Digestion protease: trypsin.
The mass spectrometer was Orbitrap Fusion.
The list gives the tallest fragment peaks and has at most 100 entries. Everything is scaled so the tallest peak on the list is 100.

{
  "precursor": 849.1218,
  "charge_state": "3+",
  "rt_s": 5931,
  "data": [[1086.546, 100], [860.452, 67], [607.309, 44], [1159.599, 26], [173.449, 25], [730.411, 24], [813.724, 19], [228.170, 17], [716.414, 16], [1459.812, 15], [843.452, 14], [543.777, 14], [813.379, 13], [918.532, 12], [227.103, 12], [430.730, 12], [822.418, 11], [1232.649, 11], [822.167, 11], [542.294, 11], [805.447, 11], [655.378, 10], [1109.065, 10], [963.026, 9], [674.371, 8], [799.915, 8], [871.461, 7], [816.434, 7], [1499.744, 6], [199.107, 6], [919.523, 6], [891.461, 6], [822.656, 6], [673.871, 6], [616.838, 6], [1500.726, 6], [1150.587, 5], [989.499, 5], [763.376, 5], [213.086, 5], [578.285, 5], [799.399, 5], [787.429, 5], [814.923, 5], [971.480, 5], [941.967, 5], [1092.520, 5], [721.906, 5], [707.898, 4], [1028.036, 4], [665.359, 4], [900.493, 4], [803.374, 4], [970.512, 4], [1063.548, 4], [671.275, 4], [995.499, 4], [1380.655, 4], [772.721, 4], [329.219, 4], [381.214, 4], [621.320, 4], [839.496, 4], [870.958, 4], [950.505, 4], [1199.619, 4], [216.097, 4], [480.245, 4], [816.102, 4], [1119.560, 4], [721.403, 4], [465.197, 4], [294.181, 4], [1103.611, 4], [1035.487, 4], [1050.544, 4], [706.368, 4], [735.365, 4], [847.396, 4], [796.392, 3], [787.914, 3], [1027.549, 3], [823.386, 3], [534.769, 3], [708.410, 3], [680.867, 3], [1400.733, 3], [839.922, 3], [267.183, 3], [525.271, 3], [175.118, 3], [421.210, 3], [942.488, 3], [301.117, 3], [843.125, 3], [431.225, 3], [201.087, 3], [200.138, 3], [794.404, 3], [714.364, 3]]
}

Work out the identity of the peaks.
y2 +FK: 294.181
y3 +S: 381.214
y5 +PE: 607.309
y6 +V: 706.368
y8 +PG: 860.452
y8 2+: 430.730
y9 +E: 989.499
y10 +P: 1086.546
y10 2+: 543.777
y11 +I: 1199.619
y14 +GEN: 1499.744
y16 2+ +IK: 870.958
y18 2+ +AI: 963.026
y19 2+ +E: 1027.549
y20 2+ +Y: 1109.065
y21 2+ +T: 1159.599
y22 3+ +K: 816.102
b2 +VK: 228.170
b3 +T: 329.219
b5 +YE: 621.320
b7 +AI: 805.447
b8 +I: 918.532
b11 2+ +KGE: 616.838
b12 2+ +N: 673.871
b13 +I: 1459.812
b13 2+: 730.411
b15 2+ +PE: 843.452
y9-H2O: 971.480
y10-H2O 2+: 534.769
y21-H2O 2+: 1150.587
b7-H2O: 787.429
b12-NH3 2+: 665.359
b13-H2O 2+: 721.403
b13-NH3 2+: 721.906
prec-H2O 3+: 843.125
internal PE-CO: 199.107
internal EA: 201.087
internal PE: 227.103
internal GEN: 301.117
internal TYEA: 465.197
internal PEPGV: 480.245
b12 2+ iso1: 674.371
y22 3+ iso1: 816.434
y16 2+ iso1: 871.461

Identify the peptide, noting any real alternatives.
VKTYEAIIKGENIPEPGVPESFK
Estimated confidence: secure